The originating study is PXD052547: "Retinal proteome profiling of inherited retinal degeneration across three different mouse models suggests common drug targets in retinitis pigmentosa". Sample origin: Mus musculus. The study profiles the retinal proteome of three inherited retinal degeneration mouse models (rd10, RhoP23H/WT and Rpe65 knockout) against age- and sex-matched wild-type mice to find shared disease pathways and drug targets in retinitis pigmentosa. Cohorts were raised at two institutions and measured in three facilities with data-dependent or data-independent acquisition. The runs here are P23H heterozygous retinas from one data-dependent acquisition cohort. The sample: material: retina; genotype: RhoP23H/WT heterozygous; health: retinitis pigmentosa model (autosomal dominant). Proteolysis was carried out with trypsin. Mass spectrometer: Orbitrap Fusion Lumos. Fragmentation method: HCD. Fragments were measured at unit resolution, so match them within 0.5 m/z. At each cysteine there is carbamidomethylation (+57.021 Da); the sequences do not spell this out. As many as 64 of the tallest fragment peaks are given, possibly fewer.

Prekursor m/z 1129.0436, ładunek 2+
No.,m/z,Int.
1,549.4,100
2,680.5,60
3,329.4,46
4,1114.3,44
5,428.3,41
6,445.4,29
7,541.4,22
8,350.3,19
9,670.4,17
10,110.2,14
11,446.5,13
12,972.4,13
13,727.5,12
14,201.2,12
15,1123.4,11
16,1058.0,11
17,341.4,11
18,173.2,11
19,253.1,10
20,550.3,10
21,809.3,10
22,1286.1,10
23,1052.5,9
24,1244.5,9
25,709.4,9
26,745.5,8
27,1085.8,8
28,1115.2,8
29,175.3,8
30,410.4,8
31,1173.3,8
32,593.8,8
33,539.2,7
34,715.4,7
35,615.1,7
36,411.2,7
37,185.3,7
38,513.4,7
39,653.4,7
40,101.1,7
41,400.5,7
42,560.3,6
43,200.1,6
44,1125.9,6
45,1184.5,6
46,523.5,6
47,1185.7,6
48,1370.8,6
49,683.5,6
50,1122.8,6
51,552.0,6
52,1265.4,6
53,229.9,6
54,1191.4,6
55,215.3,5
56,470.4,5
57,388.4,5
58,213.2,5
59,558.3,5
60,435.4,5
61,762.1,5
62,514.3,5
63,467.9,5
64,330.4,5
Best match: SLQVLEGCWVLYEMPNYR - confident, 99%
Calculated mass: 2256.0707 Da
Mass error: +0.8 ppm
Explained intensity: 54%
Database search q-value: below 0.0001
From protein: Gamma-crystallin C (Crygc, Q61597)
Location: 123-140
Organism: Mus musculus
Precursor neutral mass: 2256.073 Da
Residues whose order the peaks leave open: S1-L2, V10-L11, P15-Y17
Peaks accounted for:
549.4 → y4
680.5 → y5
329.4 → b3
428.3 → b4
541.4 → b5
670.4 → b6
972.4 → y7
727.5 → b7
201.2 → b2
173.2 → a2
550.3 → y4+i
809.3 → y6
709.4 → b7-H2O
1085.8 → y17^2 or y8
175.3 → y1
410.4 → b4-H2O
513.4 → a5
653.4 → b6-NH3
400.5 → a4
1184.5 → y9
523.5 → b5-H2O
1370.8 → y10
435.4 → y3-NH3